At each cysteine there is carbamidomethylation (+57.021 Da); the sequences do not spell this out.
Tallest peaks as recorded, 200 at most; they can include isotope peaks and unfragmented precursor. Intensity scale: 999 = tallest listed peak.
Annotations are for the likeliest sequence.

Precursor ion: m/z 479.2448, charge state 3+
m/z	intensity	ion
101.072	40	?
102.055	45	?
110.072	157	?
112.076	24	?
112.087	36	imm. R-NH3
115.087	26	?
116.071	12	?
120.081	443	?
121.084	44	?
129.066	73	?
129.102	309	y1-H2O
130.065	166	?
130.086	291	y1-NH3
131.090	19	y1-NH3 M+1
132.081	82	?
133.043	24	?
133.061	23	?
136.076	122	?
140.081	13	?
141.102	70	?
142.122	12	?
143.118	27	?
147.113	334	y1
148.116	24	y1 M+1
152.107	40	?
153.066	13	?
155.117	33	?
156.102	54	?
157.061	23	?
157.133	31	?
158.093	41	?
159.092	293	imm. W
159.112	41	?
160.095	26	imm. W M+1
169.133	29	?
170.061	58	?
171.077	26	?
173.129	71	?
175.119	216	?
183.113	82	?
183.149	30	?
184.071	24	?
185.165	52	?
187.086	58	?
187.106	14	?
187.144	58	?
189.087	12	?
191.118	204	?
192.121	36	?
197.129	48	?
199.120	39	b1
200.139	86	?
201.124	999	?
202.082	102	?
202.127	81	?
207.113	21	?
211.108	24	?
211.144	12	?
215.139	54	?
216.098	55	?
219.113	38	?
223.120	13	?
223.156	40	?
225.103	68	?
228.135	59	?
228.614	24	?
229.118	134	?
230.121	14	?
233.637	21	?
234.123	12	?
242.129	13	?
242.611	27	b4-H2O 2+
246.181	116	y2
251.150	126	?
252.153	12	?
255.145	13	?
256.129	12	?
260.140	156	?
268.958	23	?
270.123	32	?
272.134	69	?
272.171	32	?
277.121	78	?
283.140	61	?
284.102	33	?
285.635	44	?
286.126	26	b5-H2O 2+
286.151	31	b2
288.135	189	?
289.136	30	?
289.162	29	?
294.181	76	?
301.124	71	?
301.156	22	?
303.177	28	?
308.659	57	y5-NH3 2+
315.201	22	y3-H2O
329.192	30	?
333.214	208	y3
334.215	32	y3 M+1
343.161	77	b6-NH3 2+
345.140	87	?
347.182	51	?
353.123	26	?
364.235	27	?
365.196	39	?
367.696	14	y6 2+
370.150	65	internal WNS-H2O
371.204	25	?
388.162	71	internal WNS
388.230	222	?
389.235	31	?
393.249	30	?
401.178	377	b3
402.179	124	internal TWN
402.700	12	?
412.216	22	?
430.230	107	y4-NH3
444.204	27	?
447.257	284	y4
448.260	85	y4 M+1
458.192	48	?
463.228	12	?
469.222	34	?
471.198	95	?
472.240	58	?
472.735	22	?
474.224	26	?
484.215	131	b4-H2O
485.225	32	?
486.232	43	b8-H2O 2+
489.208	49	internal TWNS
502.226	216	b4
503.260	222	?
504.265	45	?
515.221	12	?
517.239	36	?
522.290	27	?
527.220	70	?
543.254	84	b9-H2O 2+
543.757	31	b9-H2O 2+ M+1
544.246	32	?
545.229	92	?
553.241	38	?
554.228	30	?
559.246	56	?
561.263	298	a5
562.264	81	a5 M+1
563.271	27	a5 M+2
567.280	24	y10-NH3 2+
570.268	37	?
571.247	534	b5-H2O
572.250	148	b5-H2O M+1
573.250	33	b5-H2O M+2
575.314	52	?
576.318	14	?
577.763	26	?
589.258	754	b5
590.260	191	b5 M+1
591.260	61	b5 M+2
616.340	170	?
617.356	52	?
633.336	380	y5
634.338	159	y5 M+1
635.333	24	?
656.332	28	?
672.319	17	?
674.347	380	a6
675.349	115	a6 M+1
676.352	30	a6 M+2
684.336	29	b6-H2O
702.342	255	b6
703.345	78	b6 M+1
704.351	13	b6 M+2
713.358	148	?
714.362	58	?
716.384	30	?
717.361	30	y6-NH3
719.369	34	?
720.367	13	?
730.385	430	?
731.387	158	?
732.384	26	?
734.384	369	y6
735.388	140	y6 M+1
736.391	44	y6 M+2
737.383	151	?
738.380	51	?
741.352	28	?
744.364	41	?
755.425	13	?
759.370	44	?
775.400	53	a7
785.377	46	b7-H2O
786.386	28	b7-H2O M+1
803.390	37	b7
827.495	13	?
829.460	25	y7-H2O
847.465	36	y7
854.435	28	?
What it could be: {"[+42.0106]-RSDTSLTWNSVK": 0.99}
Modified residues: acetylation on the N-terminus; Monoisotopic mass: 1434.7103 Da; Explained intensity: 47%; Backbone bonds with an ion: 11 of 11; Source protein: Lactotransferrin (LTF, P02788); Position in protein: 462-473; Taxon: Homo sapiens; Order taken from the database: none

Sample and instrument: The biological source of the sample is Homo sapiens. Experimental condition: material: ejaculated spermatozoa. The protein sample was treated with trypsin for digestion. Fragmented using HCD.